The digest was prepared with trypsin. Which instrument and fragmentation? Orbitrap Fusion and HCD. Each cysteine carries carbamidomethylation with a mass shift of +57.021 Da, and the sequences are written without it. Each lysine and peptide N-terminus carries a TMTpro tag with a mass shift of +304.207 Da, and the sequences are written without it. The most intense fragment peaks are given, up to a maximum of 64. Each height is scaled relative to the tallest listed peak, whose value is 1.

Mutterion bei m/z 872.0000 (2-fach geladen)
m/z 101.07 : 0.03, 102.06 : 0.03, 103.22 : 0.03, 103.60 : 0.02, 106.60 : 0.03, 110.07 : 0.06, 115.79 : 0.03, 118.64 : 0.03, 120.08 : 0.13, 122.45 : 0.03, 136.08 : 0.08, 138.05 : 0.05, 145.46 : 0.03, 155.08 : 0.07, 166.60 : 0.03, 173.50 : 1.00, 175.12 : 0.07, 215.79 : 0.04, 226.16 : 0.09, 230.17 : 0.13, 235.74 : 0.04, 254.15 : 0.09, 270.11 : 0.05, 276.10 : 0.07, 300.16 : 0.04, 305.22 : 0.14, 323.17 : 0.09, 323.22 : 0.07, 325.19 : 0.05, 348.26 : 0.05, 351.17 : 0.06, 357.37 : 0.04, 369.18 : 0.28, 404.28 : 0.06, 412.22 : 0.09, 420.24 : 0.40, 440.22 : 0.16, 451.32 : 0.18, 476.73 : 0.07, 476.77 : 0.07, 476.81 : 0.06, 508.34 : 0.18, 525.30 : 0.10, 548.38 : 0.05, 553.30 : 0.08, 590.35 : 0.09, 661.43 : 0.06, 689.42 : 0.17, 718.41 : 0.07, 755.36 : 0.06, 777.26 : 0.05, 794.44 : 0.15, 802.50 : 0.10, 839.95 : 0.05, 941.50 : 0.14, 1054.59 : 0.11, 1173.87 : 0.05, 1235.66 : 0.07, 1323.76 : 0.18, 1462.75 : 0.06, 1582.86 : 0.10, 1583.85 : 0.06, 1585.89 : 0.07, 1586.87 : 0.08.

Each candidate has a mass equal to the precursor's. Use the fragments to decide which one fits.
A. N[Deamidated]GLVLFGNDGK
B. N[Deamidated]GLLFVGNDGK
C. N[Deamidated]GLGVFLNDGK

A (N[Deamidated]GLVLFGNDGK). The counts of b and y ions that match are 11 for A, 7 for B and 6 for C.

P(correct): 0.99
Annotated peaks:
  120.08 Imm-F
  305.22 whole tag
  420.24 b1
  451.32 y1
  508.34 y2
  590.35 b3
  661.43 a4
  689.42 b4
  794.44 y5
  802.50 b5
  941.50 y6
  1054.59 y7
  1235.66 b9
  1323.76 y10